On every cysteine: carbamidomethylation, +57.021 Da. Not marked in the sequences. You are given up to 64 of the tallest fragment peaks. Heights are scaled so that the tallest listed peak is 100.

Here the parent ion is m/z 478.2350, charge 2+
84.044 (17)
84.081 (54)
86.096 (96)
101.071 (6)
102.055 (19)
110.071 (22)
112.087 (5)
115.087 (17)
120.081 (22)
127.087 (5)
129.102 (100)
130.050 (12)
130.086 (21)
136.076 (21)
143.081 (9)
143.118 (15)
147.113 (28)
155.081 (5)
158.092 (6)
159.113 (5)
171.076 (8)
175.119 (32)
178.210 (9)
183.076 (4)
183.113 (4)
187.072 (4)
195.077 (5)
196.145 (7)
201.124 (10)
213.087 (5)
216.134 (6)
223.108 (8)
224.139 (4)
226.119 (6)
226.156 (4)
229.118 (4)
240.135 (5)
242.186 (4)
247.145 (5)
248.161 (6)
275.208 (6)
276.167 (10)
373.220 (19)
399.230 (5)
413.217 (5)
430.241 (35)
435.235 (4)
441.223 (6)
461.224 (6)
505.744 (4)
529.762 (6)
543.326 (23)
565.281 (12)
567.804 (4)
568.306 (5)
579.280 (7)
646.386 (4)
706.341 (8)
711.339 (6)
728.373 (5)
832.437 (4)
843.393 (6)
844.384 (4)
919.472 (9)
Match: none found
Neutral mass: 954.455 Da

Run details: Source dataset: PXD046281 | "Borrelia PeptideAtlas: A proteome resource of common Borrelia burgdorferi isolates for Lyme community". The sample was sourced from Borreliella burgdorferi. The sample: run type: fraction series; strain: B31-5A4; extract: total proteome, high pH reversed-phase fractionation; fraction: fraction 8.